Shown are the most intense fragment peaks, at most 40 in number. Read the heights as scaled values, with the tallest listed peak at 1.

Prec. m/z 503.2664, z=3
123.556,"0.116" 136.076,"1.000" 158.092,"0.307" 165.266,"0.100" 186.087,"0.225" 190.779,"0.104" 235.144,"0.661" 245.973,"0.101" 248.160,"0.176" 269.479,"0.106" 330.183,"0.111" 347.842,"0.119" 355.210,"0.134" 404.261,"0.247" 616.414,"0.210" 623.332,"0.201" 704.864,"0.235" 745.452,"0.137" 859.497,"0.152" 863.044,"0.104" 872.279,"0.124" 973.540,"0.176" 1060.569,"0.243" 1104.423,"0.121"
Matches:
1) VYNASNNELVRTK	99%
Chemical formula: C64H106N20O22; Explained intensity: 76%; Backbone bonds with an ion: 9 of 12; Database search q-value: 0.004; Observed mass: 1506.777 Da; Order taken from the database: N3-A4, L9-V10, T12-K13
Assignments: 136.076 = immonium Y, 158.092 = int(NA-CO), 186.087 = int(NA), 235.144 = a(2), 248.160 = y(2), 404.261 = y(3), 616.414 = y(5), 623.332 = y(11) 2+, 704.864 = y(12) 2+, 745.452 = y(6), 859.497 = y(7), 973.540 = y(8), 1060.569 = y(9)

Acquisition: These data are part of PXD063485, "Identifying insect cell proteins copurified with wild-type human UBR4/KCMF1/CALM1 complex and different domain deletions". organism=Trichoplusia ni. Sample details: strain: High Five cells; material: purified recombinant human UBR4/KCMF1/CALM1 complex with copurified insect proteins; extract: HisTrap affinity and size-exclusion purification. Enzyme: trypsin. MS/MS on Orbitrap Exploris 480, fragmentation by HCD.